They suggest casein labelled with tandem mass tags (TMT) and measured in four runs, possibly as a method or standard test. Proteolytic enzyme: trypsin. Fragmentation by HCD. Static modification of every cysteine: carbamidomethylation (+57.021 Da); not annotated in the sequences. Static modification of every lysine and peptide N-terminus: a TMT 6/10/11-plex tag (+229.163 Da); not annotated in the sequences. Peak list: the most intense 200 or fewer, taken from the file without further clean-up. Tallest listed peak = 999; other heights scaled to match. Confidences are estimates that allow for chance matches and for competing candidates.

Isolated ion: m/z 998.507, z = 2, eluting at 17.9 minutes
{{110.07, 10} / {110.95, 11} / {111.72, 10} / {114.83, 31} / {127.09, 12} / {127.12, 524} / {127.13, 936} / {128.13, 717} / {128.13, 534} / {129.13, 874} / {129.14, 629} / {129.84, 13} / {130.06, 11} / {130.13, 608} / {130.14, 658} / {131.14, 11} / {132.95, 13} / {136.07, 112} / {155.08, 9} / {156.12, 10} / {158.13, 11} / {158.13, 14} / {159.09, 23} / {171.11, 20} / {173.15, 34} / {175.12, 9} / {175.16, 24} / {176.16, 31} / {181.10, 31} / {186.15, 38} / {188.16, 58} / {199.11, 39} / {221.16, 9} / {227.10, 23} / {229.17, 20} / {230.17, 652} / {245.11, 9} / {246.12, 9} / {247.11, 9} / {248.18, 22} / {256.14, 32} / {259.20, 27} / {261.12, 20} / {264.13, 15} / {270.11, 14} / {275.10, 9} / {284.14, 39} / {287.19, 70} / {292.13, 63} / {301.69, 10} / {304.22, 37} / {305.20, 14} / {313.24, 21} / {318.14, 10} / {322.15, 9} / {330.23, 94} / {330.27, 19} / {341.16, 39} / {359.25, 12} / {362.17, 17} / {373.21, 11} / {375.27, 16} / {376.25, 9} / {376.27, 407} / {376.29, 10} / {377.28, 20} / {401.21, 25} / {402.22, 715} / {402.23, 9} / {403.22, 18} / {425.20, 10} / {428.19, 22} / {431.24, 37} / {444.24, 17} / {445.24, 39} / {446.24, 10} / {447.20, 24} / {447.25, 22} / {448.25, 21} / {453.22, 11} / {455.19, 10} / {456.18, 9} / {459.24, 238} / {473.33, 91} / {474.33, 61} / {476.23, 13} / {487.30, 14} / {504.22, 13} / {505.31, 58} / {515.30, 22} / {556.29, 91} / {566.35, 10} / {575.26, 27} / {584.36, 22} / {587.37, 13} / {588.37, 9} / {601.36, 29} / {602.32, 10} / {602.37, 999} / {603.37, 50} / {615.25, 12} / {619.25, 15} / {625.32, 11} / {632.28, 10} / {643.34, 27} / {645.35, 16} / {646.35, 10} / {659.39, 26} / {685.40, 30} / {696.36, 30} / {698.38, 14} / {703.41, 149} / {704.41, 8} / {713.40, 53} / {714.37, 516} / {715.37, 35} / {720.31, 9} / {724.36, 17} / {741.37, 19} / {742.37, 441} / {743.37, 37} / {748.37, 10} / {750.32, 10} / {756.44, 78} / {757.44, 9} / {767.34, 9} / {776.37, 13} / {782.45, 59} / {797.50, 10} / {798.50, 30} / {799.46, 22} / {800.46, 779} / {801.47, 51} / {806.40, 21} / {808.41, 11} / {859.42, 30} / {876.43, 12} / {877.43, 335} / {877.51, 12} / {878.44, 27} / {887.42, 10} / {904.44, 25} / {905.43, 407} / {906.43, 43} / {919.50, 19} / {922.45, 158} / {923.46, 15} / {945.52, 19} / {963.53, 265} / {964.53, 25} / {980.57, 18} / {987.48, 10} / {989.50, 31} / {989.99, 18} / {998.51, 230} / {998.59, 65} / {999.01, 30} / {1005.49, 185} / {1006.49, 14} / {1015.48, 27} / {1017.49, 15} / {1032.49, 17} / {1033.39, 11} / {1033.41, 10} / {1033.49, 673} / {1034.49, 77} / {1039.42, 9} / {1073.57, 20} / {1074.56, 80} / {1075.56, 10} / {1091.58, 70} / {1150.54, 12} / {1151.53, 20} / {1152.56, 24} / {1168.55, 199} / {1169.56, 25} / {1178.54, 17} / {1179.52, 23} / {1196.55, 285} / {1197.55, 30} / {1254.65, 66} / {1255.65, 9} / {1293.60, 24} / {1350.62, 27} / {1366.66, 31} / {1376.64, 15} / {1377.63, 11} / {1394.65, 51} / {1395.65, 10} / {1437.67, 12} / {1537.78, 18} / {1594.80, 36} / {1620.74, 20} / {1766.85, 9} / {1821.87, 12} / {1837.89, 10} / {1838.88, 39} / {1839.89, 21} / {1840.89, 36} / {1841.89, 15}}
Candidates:
  GDGPWYQYPTPEK | high
PTMs: only the fixed ones
Chemical formula: C88[13C]8H136N18[15N]2O26
Share of listed intensity explained: 87%
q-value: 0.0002
Identified fragments:
602.37 y3
127.13 tag reporter
129.13 tag reporter
800.46 y5
128.13 tag reporter
402.22 b2
1033.49 b7
130.14 tag reporter
230.17 whole tag
129.14 tag reporter
130.13 tag reporter
128.13 tag reporter
127.12 tag reporter
714.37 a5
742.37 b5
376.27 y1
905.43 b6
877.43 a6
1196.55 b8
963.53 y6
459.24 b3
998.51 p^2
1168.55 a8
1005.49 a7
703.41 y4
136.07 imm. Y
556.29 b4
1074.56 y7-NH3
1034.49 b7 isotope
1091.58 y7
287.19 b1
1254.65 y8
292.13 int(YQ)
782.45 y5-H2O
505.31 y2
1394.65 b10
801.47 y5 isotope
603.37 y3 isotope
906.43 b6 isotope
284.14 int(PW)
341.16 int(GPW)
199.11 int(PT)
431.24 a3
743.37 b5 isotope
1594.80 y11
715.37 a5 isotope
256.14 int(PW-CO)
1366.66 a10
989.50 p-H2O^2
181.10 int(PT-H2O)
999.01 p^2 isotope
685.40 y4-H2O
1197.55 b8 isotope
575.26 int(PWYQ)
259.20 a1
1015.48 b7-H2O
878.44 a6 isotope
1169.56 a8 isotope
964.53 y6 isotope
1293.60 b9
447.20 int(PWY)
1179.52 b8-NH3
159.09 imm. W
227.10 int(PE)
584.36 y3-H2O
261.12 int(YP)
1073.57 y7-H2O
171.11 int(PT-CO)
1620.74 b12
377.28 y1 isotope
945.52 y6-H2O
1537.78 y10
989.99 p-H2O^2 isotope
403.22 b2 isotope
1178.54 b8-H2O
362.17 int(YPT)
724.36 b5-H2O
264.13 int(YQ-CO)
1376.64 b10-H2O
270.11 int(DGP)
1006.49 a7 isotope
487.30 y2-H2O
504.22 int(GPWY)
127.09 int(GP-CO)
359.25 y1-NH3
1377.63 b10-H2O isotope
131.14 tag reporter
455.19 int(YQY)
887.42 b6-H2O
1075.56 y7-NH3 isotope
425.20 int(PTPE)
1395.65 b10 isotope
155.08 int(GP)
1255.65 y8 isotope
456.18 int(DGPW)
704.41 y4 isotope